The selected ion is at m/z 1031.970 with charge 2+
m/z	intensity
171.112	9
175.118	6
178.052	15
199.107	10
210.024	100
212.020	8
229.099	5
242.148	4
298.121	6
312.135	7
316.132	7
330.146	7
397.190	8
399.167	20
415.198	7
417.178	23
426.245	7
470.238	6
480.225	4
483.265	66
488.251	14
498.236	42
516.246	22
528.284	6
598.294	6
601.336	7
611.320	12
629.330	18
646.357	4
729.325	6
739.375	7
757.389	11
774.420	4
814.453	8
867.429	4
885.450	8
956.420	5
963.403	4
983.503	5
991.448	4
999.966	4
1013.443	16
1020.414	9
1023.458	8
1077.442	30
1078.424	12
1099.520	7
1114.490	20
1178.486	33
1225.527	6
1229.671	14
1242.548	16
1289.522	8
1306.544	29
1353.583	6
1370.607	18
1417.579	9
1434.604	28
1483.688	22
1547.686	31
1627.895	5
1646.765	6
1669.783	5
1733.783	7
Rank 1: TPMSVLQQTGGSM[+15.9949]MDGPGPR
Conf.: 90%
Close rivals: TPMSVLQQTGGSMM[+15.9949]DGPGPR (10%)
Elemental formula: C83H139N25O30S3
Intensity explained: 75%
Source protein: Serine/arginine repetitive matrix protein 2 (Srrm2, Q8BTI8)
Residues: 2096-2115
Protein's organism: Mus musculus
Observed mass: 2061.925 Da
Residues the ladder does not order: T1-P2, S12-M13, P17-P19
Marked peaks (best match): a(2) at 171.112, y(1) at 175.118, b(2) at 199.107, internal PM at 229.099, internal LQ at 242.148, internal PMS-H2O at 298.121, b(3)-H2O at 312.135, internal PMS at 316.132, b(3) at 330.146, b(4)-H2O at 399.167, internal PMSV at 415.198, b(4) at 417.178, y(4) at 426.245, y(5) at 483.265, a(5) at 488.251, b(5)-H2O at 498.236, b(5) at 516.246, internal PMSVL at 528.284, y(6) at 598.294, a(6) at 601.336, b(6)-H2O at 611.320, b(6) at 629.330, y(7) at 729.325, b(7)-H2O at 739.375, b(7) at 757.389, b(8) at 885.450, y(10)-CH4SO at 956.420, y(9) at 963.403, precursor-CH4SO++ at 999.966, y(11)-CH4SO at 1013.443, y(10) at 1020.414, precursor-NH3++ at 1023.458, y(11) at 1077.442, y(12)-CH4SO at 1114.490, y(12) at 1178.486, y(13)-CH4SO at 1242.548, y(13)-NH3 at 1289.522, y(13) at 1306.544, y(14)-CH4SO at 1370.607, y(14)-NH3 at 1417.579, y(14) at 1434.604, y(15)-CH4SO at 1483.688, y(15) at 1547.686, y(16) at 1646.765, y(17)-CH4SO at 1669.783, y(17) at 1733.783

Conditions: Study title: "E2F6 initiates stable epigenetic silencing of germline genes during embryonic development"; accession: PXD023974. The sample derives from Mus musculus. Recorded for this sample: strain: E14TG2a embryonic stem cells; material: nuclear extract; genotype: control (no tagged E2F6); treatment: anti-HA immunoprecipitation. Instrument = Q Exactive Plus.